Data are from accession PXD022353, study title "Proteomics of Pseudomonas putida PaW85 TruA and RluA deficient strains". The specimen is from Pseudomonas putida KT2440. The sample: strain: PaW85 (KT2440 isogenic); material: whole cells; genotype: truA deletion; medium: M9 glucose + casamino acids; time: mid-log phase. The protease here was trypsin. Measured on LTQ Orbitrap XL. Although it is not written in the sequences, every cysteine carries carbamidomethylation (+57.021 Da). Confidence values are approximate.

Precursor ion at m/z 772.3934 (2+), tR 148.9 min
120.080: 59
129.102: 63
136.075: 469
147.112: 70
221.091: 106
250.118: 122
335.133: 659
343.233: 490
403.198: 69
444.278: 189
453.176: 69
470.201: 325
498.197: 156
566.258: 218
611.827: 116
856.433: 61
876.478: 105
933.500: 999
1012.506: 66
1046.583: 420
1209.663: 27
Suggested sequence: YGNYIGGEFVTPVK
Certainty: 0.99
PTMs: none; Calculated mass: 1542.7718 Da; Precursor mass error: +0.3 ppm; Explained intensity: 85%; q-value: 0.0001; Taxon: Pseudomonas putida; Observed mass: 1542.772 Da
Matched peaks: y1+ +K at 147.112 | y3+ +PV at 343.233 | y4+ +T at 444.278 | y8+ at 876.478 | y9+ +G at 933.500 | y10+ +I at 1046.583 | b2+ +YG at 221.091 | b3+ +N at 335.133 | b4+ +Y at 498.197 | y1-H2O+ at 129.102 | a4+ at 470.201 | immonium F at 120.080 | immonium Y at 136.075